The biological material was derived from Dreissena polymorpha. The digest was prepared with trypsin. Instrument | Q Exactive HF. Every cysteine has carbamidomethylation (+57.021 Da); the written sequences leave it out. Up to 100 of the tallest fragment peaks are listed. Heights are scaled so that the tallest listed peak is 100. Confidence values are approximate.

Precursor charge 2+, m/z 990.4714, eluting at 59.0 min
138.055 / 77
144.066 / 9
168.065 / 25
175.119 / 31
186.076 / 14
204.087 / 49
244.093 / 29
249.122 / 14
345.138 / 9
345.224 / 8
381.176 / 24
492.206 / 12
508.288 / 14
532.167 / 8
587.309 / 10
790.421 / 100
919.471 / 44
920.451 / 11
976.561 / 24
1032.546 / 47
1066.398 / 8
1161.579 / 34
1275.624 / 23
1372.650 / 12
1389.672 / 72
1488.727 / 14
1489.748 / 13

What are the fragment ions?
y_1 (175.119); internal DQ (244.093); b_2 (249.122); internal TDQ (345.138); y_3 (345.224); b_4 (492.206); y_4 (508.288); y_7 (790.421); y_8 (919.471); y_9 (1032.546); y_10 (1161.579); y_11 (1275.624); y_12-NH3 (1372.650); y_12 (1389.672); y_13 (1488.727)

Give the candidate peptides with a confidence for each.
- FTDQVNNELEGPQYAVR (prob. 90%)